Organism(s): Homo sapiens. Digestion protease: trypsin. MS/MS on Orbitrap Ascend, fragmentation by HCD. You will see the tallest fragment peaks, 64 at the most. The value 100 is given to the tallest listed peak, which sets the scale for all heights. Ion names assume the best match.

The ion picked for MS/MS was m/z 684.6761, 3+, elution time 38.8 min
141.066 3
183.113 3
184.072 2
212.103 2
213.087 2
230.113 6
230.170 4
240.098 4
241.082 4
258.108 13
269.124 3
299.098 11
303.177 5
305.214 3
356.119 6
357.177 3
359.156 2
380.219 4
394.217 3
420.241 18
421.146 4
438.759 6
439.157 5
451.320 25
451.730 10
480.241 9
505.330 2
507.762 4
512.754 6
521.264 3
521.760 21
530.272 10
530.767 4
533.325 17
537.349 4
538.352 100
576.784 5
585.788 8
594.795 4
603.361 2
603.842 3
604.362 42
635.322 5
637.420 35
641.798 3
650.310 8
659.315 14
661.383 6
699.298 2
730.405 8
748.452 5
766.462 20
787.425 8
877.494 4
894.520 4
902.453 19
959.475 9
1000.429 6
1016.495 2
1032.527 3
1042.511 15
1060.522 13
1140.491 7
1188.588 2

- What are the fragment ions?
  451.320 -> y1, 538.352 -> y2, 637.420 -> y3, 766.462 -> y4, 894.520 -> y5, 420.241 -> b1, 533.325 -> b2, 604.362 -> b3, 661.383 -> b4, 1000.429 -> b7, 748.452 -> y4-H2O, 877.494 -> y5-NH3, 438.759 -> y5-H2O²⁺, 730.405 -> b5-H3PO4, 787.425 -> b6-H3PO4, 902.453 -> b7-H3PO4, 959.475 -> b8-H3PO4, 1060.522 -> b9-H3PO4, 1140.491 -> b9-H2O, 1188.588 -> b10-H3PO4, 505.330 -> a2, 212.103 -> int(TQ-H2O), 230.113 -> int(TQ), 240.098 -> int(QE-H2O), 258.108 -> int(QE), 357.177 -> int(QEV), 359.156 -> int(TQE), 305.214 -> intact tag

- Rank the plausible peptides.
  * [TMTpro]-DIAGS[Phospho]GDGTQEVSK[TMTpro] (0.99)